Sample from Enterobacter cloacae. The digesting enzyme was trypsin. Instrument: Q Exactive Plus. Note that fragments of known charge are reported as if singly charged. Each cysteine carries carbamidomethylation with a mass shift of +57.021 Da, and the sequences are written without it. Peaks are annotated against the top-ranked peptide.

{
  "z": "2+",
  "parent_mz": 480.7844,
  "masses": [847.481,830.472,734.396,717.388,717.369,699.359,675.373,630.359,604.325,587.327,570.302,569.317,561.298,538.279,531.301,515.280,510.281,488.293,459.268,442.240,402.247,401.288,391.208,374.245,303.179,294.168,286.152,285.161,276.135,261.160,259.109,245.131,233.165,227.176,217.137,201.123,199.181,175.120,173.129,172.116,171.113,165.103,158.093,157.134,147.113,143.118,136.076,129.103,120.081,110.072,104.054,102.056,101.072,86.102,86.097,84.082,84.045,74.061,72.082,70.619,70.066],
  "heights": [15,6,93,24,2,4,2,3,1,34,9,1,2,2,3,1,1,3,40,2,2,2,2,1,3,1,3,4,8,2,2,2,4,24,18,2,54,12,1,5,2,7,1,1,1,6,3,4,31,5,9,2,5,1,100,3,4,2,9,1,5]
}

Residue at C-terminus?
Arginine, written R.

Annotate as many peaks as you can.
175.120 [y1 +R]; 303.179 [y2 +Q]; 402.247 [y3 +V]; 459.268 [y4 +G]; 587.327 [y5 +Q]; 294.168 [y5 2+]; 734.396 [y6 +F]; 847.481 [y7 +L]; 227.176 [b2 +LL]; 374.245 [b3 +F]; 158.093 [y1-NH3]; 286.152 [y2-NH3]; 442.240 [y4-NH3]; 570.302 [y5-NH3]; 717.369 [y6-NH3]; 199.181 [a2]; 233.165 [int(LF-CO)]; 261.160 [int(LF)]; 276.135 [int(FQ)]; 72.082 [imm(V)]; 84.045 [imm(Q-NH3)]; 86.097 [imm(L/I)]; 101.072 [imm(Q)]; 120.081 [imm(F)]

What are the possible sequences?
LLFQGVQR (0.99)

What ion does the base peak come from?
It is imm(L/I) at m/z 86.097: the immonium ion of leucine or isoleucine.